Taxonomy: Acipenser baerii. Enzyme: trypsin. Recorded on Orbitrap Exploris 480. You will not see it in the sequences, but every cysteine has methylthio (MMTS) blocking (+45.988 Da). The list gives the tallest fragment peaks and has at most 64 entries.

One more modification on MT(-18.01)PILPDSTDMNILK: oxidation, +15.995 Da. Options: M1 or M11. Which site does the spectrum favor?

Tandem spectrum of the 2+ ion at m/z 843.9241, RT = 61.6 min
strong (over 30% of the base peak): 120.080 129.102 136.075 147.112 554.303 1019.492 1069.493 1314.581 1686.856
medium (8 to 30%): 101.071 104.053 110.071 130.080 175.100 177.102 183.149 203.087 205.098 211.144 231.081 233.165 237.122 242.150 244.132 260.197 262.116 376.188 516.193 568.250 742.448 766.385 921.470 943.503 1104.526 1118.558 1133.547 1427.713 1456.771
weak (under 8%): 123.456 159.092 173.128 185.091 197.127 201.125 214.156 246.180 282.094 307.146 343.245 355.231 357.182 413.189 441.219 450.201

The fragment evidence, b5 at 554.303, b10 at 1069.493 and y10 at 1133.547, agrees with M1 but not with M11. Position of the modification: M1. Written out: M(+15.99)T(-18.01)PILPDSTDMNILK.

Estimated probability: 0.90
Annotated peaks:
m/z 104.053: imm M
m/z 129.102: y1-H2O
m/z 147.112: y1
m/z 203.087: a2
m/z 231.081: b2
m/z 260.197: y2
m/z 441.219: b4
m/z 516.193: int. PDSTD
m/z 554.303: b5
m/z 766.385: b7
m/z 921.470: y8
m/z 1069.493: b10
m/z 1133.547: y10
m/z 1314.581: b12
m/z 1456.771: y13
m/z 1686.856: p